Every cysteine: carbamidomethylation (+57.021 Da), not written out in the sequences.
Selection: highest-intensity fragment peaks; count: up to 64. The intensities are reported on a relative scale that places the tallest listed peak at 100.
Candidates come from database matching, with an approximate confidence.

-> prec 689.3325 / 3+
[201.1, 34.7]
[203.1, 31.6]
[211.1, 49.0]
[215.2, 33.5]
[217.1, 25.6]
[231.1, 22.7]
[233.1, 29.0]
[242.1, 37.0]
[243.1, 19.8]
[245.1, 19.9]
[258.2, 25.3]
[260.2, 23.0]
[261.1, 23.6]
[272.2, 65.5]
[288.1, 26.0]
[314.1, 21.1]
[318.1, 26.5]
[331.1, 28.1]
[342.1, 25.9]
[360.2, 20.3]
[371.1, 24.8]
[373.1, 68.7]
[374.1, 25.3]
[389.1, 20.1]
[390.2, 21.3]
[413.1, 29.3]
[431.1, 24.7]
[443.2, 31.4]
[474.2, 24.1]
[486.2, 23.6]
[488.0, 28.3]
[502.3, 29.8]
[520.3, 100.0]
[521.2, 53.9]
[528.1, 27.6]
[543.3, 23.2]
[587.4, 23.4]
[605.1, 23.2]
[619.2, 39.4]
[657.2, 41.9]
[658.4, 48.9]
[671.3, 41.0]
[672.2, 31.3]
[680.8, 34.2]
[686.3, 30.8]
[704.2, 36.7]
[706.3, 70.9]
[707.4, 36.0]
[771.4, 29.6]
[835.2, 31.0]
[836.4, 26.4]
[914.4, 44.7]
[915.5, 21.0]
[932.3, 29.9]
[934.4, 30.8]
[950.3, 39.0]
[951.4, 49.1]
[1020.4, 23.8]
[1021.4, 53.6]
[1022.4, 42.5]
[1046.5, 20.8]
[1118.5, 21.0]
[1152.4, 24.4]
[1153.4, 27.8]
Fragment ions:
| m/z | ion |
|---|---|
| 272.2 | y2+ +PR |
| 373.1 | y3+ +T |
| 520.3 | y4+ +F |
| 619.2 | y5+ +V |
| 706.3 | y6+ +S |
| 950.3 | y8+ +DE |
| 1021.4 | y9+ +A |
| 1152.4 | y10+ +M |
| 201.1 | b2+ +VT |
| 488.0 | b5+ +DAT |
| 704.2 | b7+ +DT |
| 914.4 | b9+ +PI |
| 680.8 | b13++ |
| 932.3 | y8-H2O+ |
| 288.1 | a3+ |
| 502.3 | y9-H2O++ or y4-H2O+ |
| 707.4 | y6+ M+1 |
| 915.5 | b9+ M+1 |
| 1022.4 | y9+ M+1 |
Possible identities: {"VTDATDTPIMADESVFTPR": "confident"}
Modified residues: none | Calculated mass: 2064.9674 Da | Mass error: +4.0 ppm | Share of listed intensity explained: 39% | Protein match: L-Ala-D/L-Glu epimerase (ykfB, O34508) | Order not shown by the fragments: V1-T2, D3-T5, D6-T7, P8-I9, D12-E13, P18-R19

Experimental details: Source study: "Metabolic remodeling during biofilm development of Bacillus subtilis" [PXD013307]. In terms of species, the sample is from Bacillus subtilis subsp. subtilis NCIB 3610 = ATCC 6051 = DSM 10. Recorded for this sample: strain: NCIB 3610; material: pellicle biofilm cells; time: 28 h. Cleavage enzyme: trypsin. Note that fragmentation was by HCD. Low-resolution MS/MS; allow 0.5 m/z on fragment masses.